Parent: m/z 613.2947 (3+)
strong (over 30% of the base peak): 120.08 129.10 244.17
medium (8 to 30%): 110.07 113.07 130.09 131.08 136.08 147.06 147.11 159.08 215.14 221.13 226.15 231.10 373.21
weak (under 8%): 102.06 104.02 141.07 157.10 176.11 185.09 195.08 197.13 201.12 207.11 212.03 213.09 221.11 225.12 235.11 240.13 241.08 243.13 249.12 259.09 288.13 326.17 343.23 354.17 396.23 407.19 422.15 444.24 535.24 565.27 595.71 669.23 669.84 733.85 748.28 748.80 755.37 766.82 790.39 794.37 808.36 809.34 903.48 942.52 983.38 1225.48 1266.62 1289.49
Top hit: EEIEAYAEKTETAPEK
Est. probability: 0.80
Lower-ranked matches: EEIEAYAEKTETAEPK [0.10]
Neutral mass: 1836.862 Da
Peak assignments (best match):
y1: 147.11
y3: 373.21
y4: 444.24
y8: 903.48
y11: 1266.62
y13++: 733.85
y14++: 790.39
b2: 259.09
y1-H2O: 129.10
y1-NH3: 130.09
b2-H2O: 241.08
b3-H2O: 354.17
a1: 102.06
a2: 231.10
imm Y: 136.08

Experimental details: This sample is of Bacillus subtilis subsp. subtilis str. 168 origin. Sample details: strain: 168. The protein sample was treated with trypsin for digestion. Instrument = Q Exactive.